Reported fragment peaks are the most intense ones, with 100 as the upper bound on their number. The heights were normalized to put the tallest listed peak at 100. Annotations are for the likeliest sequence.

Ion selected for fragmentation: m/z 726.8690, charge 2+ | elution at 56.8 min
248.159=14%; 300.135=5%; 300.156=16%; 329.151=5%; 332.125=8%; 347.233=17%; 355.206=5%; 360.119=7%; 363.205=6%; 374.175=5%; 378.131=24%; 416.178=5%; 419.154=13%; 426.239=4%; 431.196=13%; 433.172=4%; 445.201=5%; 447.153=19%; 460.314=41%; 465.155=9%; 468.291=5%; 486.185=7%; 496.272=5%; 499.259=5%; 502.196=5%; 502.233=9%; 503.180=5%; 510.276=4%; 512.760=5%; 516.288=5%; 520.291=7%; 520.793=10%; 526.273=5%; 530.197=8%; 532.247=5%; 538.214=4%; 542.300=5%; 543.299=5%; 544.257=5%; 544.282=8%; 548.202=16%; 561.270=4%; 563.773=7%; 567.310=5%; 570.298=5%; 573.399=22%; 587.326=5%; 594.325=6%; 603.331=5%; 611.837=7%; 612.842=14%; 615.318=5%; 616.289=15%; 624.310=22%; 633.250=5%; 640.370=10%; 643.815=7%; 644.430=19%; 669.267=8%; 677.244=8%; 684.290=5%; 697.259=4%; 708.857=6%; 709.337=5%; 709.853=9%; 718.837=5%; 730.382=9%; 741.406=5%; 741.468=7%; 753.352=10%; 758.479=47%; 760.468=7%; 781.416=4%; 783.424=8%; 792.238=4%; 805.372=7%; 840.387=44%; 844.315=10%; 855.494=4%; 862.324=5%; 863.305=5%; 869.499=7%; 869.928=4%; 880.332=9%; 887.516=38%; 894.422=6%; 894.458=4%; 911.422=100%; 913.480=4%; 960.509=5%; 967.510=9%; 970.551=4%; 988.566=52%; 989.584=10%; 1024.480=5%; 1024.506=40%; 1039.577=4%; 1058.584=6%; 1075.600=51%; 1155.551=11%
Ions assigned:
mz,ion
248.16,y2
347.23,y3
360.12,b3-H2O
378.13,b3
416.18,int(TENA)
447.15,b4-H2O
460.31,y4
465.16,b4
548.20,b5-H2O
573.40,y5
603.33,y11-NH3²⁺
611.84,y11²⁺
644.43,y6
677.24,b6-H2O
758.48,y7
862.32,b8-H2O
863.31,b8-NH3
869.50,y8-H2O
880.33,b8
887.52,y8
970.55,y9-H2O
988.57,y9
1058.58,y10-NH3
1075.60,y10
Interpretation: DDFSTENAILVTK 0.99
PTMs: none
Calculated mass: 1451.7144 Da
Mass error: +6.2 ppm
Bond coverage: 10 of 12
Observed mass: 1451.723 Da
Order not fixed by the main ion series: T12-K13
Apparently also in the isolation window: GLEMIASENFTSR (2+, m/z 727.85): b3 300.16, b4 431.20, b5 544.28, b6 615.32, y5 624.31, y6 753.35, y7 840.39, y8 911.42, y9 1024.51, y10 1155.55

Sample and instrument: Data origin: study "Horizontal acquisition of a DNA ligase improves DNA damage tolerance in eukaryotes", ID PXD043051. The origin of the sample is Adineta vaga. The sample: material: whole animal soluble protein extract. Peptides were produced with trypsin as the protease. Instrument for these spectra: timsTOF Pro.